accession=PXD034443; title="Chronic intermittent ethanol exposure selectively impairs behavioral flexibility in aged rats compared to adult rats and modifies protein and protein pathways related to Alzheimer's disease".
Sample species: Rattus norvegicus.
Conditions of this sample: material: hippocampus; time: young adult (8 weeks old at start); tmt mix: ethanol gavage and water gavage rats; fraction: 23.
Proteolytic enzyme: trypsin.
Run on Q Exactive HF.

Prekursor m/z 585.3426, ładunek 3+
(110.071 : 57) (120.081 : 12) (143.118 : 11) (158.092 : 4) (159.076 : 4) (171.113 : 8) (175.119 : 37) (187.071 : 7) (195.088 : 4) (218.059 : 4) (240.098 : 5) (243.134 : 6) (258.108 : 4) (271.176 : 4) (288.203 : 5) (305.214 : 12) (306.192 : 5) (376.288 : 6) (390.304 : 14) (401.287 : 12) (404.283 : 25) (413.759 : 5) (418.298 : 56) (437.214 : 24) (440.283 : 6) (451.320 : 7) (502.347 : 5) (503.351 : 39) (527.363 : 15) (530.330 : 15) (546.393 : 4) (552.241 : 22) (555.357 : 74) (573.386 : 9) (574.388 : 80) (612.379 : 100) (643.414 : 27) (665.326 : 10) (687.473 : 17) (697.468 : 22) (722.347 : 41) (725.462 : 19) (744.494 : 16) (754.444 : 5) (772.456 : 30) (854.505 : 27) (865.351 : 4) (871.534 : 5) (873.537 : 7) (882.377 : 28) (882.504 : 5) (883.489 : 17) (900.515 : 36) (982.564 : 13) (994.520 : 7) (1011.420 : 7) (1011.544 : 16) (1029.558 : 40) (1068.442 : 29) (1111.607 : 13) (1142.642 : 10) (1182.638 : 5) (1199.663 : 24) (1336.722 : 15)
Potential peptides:
- [TMTpro]-IHGLEQELELLR	high
Mods: a TMTpro tag on the N-terminus
Calculated monoisotopic mass: 1753.0059 Da
Explained intensity: 64%
Bond coverage: 11 of 11
Protein: 5-azacytidine-induced protein 2 (Azi2, Q4KMA0)
Location: 170-181
Observed mass: 1753.006 Da
Order taken from the database: none
Assignments: b_3 (612.379), b_2 (555.357), immonium H (110.071), b_1 (418.298), y_8 (1029.558), y_1 (175.119), y_7 (900.515), y_6 (772.456), b_5 (854.505), y_5 (643.414), y_10 (1199.663), a_4 (697.468), b_4 (725.462), y_7-NH3 (883.489), y_8-H2O (1011.544), a_2 (527.363), y_4 (530.330), y_11 (1336.722), a_1 (390.304), b_7 (1111.607), b_6 (982.564), y_3 (401.287), whole tag (305.214), internal-GL-CO (143.118), y_9 (1142.642), internal-GL (171.113), internal-LE (243.134), y_6-H2O (754.444), y_2 (288.203), y_10-NH3 (1182.638), y_7-H2O (882.504), internal-EQ-H2O (240.098), internal-HG (195.088), y_1-NH3 (158.092), y_2-NH3 (271.176), internal-EQ (258.108)
Likely co-fragmented peptide: [TMTpro]-VVAIGEC[Carbamidomethyl]GLDFDR (3+), giving y_3 (437.214), b_2 (503.351), y_4 (552.241), b_3 (574.388), y_5 (665.326), b_4 (687.473), y_6 (722.347), b_5 (744.494), b_6 (873.537), y_7 (882.377), y_8 (1011.420), y_9 (1068.442)